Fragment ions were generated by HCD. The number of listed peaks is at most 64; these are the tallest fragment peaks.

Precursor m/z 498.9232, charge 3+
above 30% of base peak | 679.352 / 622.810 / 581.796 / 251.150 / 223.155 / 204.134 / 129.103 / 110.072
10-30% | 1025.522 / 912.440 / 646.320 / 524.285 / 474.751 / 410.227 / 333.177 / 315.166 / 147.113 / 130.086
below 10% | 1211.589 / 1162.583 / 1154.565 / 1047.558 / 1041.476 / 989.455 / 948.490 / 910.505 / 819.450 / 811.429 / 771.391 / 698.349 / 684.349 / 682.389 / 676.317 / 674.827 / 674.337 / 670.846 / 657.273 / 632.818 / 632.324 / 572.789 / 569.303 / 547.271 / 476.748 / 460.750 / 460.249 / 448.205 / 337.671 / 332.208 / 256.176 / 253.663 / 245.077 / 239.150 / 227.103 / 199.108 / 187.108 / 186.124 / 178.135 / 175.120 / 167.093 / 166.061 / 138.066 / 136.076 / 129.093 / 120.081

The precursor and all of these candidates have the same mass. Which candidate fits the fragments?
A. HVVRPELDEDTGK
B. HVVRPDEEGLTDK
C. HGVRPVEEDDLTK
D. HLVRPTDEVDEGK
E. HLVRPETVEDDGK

HLVRPTDEVDEGK (D).

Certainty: almost certain, 99%
Fragment annotation:
* 147.113 = y1
* 204.134 = y2
* 333.177 = y3
* 167.093 = y3++
* 448.205 = y4
* 547.271 = y5
* 676.317 = y6
* 622.810 = y11++
* 679.352 = y12++
* 251.150 = b2
* 253.663 = b4++
* 819.450 = b7
* 410.227 = b7++
* 948.490 = b8
* 474.751 = b8++
* 1047.558 = b9
* 524.285 = b9++
* 1162.583 = b10
* 581.796 = b10++
* 646.320 = b11++
* 674.827 = b12++
* 129.103 = y1-H2O
* 130.086 = y1-NH3
* 186.124 = y2-H2O
* 187.108 = y2-NH3
* 315.166 = y3-H2O
* 670.846 = y12-NH3++
* 332.208 = b3-H2O
* 572.789 = b10-H2O++
* 223.155 = a2
* 199.108 = internal-PT
* 245.077 = internal-DE
* 256.176 = internal-VR
* 657.273 = internal-PTDEVD
* 110.072 = immonium H